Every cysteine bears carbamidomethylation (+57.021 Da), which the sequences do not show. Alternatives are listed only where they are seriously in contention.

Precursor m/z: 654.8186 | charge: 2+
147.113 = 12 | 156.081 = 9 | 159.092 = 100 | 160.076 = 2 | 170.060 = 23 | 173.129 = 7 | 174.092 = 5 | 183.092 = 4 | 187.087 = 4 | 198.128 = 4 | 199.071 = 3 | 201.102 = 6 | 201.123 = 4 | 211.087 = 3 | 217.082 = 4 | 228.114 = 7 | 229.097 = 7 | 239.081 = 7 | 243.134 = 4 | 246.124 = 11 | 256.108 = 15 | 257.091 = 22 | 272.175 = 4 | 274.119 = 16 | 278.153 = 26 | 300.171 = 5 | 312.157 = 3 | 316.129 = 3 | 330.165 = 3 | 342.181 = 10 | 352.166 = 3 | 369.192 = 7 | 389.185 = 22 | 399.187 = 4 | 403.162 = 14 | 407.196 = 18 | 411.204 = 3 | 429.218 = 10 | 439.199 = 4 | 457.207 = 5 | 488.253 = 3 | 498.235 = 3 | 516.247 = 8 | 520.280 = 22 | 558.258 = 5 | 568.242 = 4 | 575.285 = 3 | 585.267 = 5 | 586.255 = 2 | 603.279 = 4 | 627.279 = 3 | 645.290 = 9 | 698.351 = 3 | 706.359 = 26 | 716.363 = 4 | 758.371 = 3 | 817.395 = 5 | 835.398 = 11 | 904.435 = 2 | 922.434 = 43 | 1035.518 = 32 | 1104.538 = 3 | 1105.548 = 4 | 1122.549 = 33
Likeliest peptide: WSLSEWLEMK
Match confidence: confident
Error: +0.5 ppm
Cleavages seen: 9 of 9
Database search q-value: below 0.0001
Taxon: Bdellovibrio bacteriovorus
Assignments:
147.113 = 12 (y1) | 156.081 = 9 (unknown) | 159.092 = 100 (imm W) | 160.076 = 2 (unknown) | 170.060 = 23 (unknown) | 173.129 = 7 (internal SL-CO) | 174.092 = 5 (unknown) | 183.092 = 4 (unknown) | 187.087 = 4 (unknown) | 198.128 = 4 (unknown) | 199.071 = 3 (internal SE-H2O) | 201.102 = 6 (unknown) | 201.123 = 4 (internal SL) | 211.087 = 3 (unknown) | 217.082 = 4 (internal SE) | 228.114 = 7 (unknown) | 229.097 = 7 (unknown) | 239.081 = 7 (unknown) | 243.134 = 4 (internal LE) | 246.124 = 11 (a2) | 256.108 = 15 (b2-H2O) | 257.091 = 22 (unknown) | 272.175 = 4 (internal WL-CO) | 274.119 = 16 (b2) | 278.153 = 26 (y2) | 300.171 = 5 (internal WL) | 312.157 = 3 (internal LSE-H2O) | 316.129 = 3 (internal EW) | 330.165 = 3 (internal LSE) | 342.181 = 10 (unknown) | 352.166 = 3 (unknown) | 369.192 = 7 (b3-H2O) | 389.185 = 22 (y3-H2O) | 399.187 = 4 (unknown) | 403.162 = 14 (internal SEW) | 407.196 = 18 (y3) | 411.204 = 3 (unknown) | 429.218 = 10 (unknown) | 439.199 = 4 (unknown) | 457.207 = 5 (unknown) | 488.253 = 3 (unknown) | 498.235 = 3 (unknown) | 516.247 = 8 (internal LSEW) | 520.280 = 22 (y4) | 558.258 = 5 (internal EWLE) | 568.242 = 4 (unknown) | 575.285 = 3 (a5) | 585.267 = 5 (b5-H2O) | 586.255 = 2 (unknown) | 603.279 = 4 (b5) | 627.279 = 3 (unknown) | 645.290 = 9 (unknown) | 698.351 = 3 (unknown) | 706.359 = 26 (y5) | 716.363 = 4 (unknown) | 758.371 = 3 (unknown) | 817.395 = 5 (y6-H2O) | 835.398 = 11 (y6) | 904.435 = 2 (unknown) | 922.434 = 43 (y7) | 1035.518 = 32 (y8) | 1104.538 = 3 (y9-H2O) | 1105.548 = 4 (y9-H2O M+1) | 1122.549 = 33 (y9)

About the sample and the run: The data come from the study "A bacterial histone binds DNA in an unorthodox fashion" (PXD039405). Enzyme used for proteolysis: trypsin. Fragmentation used: HCD.